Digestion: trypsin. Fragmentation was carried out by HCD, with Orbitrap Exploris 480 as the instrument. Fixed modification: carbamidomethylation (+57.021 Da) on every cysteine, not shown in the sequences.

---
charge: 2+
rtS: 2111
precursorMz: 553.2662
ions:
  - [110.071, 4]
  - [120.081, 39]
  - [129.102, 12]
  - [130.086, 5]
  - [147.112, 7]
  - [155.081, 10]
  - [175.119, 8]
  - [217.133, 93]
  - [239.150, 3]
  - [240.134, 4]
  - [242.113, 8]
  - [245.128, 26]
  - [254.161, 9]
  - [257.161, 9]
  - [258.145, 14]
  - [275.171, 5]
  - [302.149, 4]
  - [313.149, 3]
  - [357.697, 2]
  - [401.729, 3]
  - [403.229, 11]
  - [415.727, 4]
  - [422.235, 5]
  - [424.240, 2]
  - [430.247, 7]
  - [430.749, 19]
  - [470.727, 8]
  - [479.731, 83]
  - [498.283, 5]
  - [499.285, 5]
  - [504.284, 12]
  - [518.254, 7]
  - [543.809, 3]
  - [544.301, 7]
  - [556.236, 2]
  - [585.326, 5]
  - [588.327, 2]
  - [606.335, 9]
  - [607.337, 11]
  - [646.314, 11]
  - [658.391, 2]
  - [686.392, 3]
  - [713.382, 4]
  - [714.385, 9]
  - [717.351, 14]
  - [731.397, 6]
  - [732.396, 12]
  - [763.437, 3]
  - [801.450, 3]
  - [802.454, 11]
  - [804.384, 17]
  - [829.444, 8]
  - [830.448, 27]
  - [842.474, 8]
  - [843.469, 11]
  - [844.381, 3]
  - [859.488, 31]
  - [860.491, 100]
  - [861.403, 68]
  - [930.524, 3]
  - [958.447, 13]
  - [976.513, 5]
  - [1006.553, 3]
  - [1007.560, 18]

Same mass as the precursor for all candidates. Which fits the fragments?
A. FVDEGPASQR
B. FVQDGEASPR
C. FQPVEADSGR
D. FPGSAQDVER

Candidate D, FPGSAQDVER.

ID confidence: 0.99
Marked peaks:
217.133: a2
479.731: y9²⁺
861.403: y8
120.081: Imm-F
245.128: b2
804.384: y7
717.351: y6
646.314: y5
403.229: y3
155.081: int(PG)
470.727: y9-H2O²⁺
175.119: y1
242.113: int(PGS)
518.254: y4
302.149: b3
313.149: int(PGSA)
844.381: y8-NH3
556.236: int(PGSAQD)